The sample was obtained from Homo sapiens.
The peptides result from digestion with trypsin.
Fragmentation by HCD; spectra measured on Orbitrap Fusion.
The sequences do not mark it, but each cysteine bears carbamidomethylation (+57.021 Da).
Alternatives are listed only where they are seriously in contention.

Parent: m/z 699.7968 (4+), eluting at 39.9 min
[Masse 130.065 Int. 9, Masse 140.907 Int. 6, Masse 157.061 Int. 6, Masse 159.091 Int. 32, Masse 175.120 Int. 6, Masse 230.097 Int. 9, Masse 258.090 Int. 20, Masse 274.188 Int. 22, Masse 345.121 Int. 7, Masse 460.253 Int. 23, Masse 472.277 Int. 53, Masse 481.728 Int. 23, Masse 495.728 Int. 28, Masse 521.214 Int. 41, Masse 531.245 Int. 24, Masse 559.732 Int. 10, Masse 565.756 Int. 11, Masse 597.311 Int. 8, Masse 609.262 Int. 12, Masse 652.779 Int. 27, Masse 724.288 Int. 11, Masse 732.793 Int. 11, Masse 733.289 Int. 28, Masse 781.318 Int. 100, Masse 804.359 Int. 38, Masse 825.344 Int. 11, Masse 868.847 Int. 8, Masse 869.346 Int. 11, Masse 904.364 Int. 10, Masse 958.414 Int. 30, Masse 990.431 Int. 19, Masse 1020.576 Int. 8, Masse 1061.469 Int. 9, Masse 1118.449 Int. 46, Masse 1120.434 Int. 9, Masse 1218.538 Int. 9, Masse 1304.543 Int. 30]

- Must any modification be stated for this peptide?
  No, nothing to report.

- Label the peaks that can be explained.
  175.120,y1
274.188,y2
460.253,y4
597.311,y5
958.414,y8
1118.449,y9
559.732,y9++
609.262,y10++
1304.543,y11
652.779,y11++
732.793,y12++
781.318,y13++
521.214,y13+++
804.359,b7
990.431,b8
495.728,b8++
1061.469,b9
531.245,b9++
724.288,y12-NH3++
565.756,b10-H2O++
230.097,int PC-CO
258.090,int PC
345.121,int SPC
159.091,Imm-W

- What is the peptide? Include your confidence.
  1. IHEHGTEWASSPCSVCSCNHGEVR: 0.99

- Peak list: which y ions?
  y1, y2, y4, y5, y8, y9, y10, y11, y12 and y13.

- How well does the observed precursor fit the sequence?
  Calculation gives m/z 699.7972, hence an error of -0.6 ppm.

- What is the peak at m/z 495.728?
  The peak at m/z 495.728 is assigned to b8++, which represents the first 8 residues (IHEHGTEW), charge 2+.

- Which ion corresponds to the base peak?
  The peak at m/z 781.318 is the ion y13++, which here means the last 13 residues (PCSVCSCNHGEVR), charge 2+.